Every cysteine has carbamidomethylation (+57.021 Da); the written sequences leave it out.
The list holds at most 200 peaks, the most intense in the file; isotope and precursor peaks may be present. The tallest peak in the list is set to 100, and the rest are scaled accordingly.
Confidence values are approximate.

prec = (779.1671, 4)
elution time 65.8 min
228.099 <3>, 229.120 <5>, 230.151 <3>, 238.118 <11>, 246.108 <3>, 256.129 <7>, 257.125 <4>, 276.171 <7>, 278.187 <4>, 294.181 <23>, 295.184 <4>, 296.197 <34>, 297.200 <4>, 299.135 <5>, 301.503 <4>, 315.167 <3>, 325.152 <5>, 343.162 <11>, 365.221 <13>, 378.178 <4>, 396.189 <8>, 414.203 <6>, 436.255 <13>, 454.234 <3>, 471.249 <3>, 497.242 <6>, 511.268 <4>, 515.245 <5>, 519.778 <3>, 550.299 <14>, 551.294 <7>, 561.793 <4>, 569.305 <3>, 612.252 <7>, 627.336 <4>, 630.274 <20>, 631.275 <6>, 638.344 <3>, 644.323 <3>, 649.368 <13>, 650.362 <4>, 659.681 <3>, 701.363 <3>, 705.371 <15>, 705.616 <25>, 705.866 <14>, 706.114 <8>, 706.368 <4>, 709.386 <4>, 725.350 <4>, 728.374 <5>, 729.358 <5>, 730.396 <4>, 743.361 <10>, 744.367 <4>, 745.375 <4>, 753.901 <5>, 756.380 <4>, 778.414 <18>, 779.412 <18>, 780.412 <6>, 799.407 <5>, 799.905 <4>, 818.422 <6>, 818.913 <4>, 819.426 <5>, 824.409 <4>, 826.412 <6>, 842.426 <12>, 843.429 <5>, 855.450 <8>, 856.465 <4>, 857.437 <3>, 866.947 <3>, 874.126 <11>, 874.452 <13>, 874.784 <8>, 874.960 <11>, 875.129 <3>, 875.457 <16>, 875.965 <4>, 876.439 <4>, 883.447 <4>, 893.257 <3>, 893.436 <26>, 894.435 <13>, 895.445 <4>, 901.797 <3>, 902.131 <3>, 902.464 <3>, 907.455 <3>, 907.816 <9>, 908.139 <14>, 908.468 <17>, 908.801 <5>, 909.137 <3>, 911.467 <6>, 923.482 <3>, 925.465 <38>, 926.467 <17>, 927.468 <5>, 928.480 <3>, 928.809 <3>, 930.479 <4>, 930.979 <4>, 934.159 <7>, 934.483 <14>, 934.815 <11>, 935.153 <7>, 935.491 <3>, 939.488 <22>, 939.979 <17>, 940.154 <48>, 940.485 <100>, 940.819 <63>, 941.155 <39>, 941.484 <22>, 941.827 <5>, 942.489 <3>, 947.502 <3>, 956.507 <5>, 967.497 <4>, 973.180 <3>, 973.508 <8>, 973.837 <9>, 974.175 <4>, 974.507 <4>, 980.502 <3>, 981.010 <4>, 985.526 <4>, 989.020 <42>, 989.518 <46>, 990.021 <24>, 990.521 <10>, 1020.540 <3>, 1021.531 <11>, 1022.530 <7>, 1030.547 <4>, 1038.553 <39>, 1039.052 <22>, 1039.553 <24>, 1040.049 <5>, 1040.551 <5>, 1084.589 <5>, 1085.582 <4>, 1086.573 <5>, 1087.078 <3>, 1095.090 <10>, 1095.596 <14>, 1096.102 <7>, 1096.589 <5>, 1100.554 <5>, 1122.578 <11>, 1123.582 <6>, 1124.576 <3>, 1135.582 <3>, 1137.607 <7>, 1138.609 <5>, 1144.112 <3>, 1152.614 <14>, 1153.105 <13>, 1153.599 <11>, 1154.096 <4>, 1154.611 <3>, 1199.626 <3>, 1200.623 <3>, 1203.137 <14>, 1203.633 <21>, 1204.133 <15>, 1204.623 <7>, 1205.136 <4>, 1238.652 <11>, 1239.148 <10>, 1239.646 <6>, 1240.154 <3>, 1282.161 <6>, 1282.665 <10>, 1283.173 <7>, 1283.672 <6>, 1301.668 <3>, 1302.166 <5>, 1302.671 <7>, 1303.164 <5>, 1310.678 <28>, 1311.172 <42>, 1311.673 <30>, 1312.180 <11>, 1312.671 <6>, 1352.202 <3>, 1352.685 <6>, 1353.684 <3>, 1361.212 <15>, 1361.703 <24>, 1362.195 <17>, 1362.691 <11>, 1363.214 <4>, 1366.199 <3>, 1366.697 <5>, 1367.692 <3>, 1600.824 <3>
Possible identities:
* VPVPTGSATDLVVELEREVTKDEVNAAFK (very strong)
Modifications: none; Elemental formula: C137H225N35O47; Theoretical neutral mass: 3112.6292 Da; Intensity explained: 70%; Bond coverage: 22 of 28; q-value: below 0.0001; Neutral mass: 3112.639 Da
Identified fragments:
228.099	internal TGS-H2O
229.120	internal DL
230.151	internal TK
238.118	internal PTG-H2O
246.108	internal TGS
256.129	internal PTG
257.125	internal NAA
276.171	y2-H2O
278.187	b3-H2O
294.181	y2
295.184	y2 13C
296.197	b3
297.200	b3 13C
325.152	internal EVN-H2O
343.162	internal EVN
365.221	y3
436.255	y4
471.249	internal VELE
511.268	y9++
515.245	internal PTGSAT
550.299	y5
561.793	y10++
638.344	b7
649.368	y6
659.681	y17+++
705.371	y26++++
705.616	y26++++ 13C
705.866	y26++++ 13C2
706.114	y26++++ 13C3
709.386	b8
730.396	y19+++
753.901	y13++
818.422	y14++
855.450	b24+++
874.126	y24+++
874.452	y24+++ 13C
874.784	y24+++ 13C2
893.436	y8
894.435	y8 13C
895.445	y8 13C2
907.455	b10-H2O
907.816	y25+++
925.465	b10
926.467	b10 13C
927.468	b10 13C2
930.479	y16-H2O++
930.979	y16-H2O++ 13C
939.488	y16++
940.154	y26+++
940.485	y26+++ 13C
940.819	y26+++ 13C2
941.155	y26+++ 13C3
973.180	y27+++
973.508	y27+++ 13C
973.837	y27+++ 13C2
974.175	y27+++ 13C3
980.502	y17-NH3++
981.010	y17-NH3++ 13C
989.020	y17++
989.518	y17++ 13C
990.021	y17++ 13C2
990.521	y17++ 13C3
1020.540	b11-H2O
1021.531	y9
1022.530	y9 13C
1038.553	b11
1039.553	b11 13C
1040.551	b11 13C2
1086.573	y19-NH3++
1087.078	y19-NH3++ 13C
1095.090	y19++
1095.596	y19++ 13C
1096.102	y19++ 13C2
1122.578	y10
1123.582	y10 13C
1124.576	y10 13C2
1137.607	b12
1138.609	b12 13C
1144.112	y20-NH3++
1152.614	y20++
1203.137	y21++
1203.633	y21++ 13C
1204.133	y21++ 13C2
1238.652	y22++
1239.148	y22++ 13C
1239.646	y22++ 13C2
1240.154	y22++ 13C3
1282.161	y23++
1282.665	y23++ 13C
1283.173	y23++ 13C2
1283.672	y23++ 13C3
1301.668	y24-H2O++
1302.166	y24-H2O++ 13C
1302.671	y24-H2O++ 13C2
1303.164	y24-H2O++ 13C3
1310.678	y24++
1311.172	y24++ 13C
1311.673	y24++ 13C2
1312.180	y24++ 13C3
1352.202	y25-H2O++
1352.685	y25-NH3++
1361.212	y25++
1361.703	y25++ 13C
1362.195	y25++ 13C2
1362.691	y25++ 13C3
1366.199	b26-H2O++
1366.697	b26-H2O++ 13C

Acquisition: Organism of origin: Streptomyces peucetius subsp. caesius. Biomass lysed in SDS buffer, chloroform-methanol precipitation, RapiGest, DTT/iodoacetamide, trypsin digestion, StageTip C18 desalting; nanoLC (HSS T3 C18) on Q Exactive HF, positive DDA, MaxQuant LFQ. Protein digestion was performed with trypsin. Acquisition details: instrument Q Exactive HF, fragmentation HCD.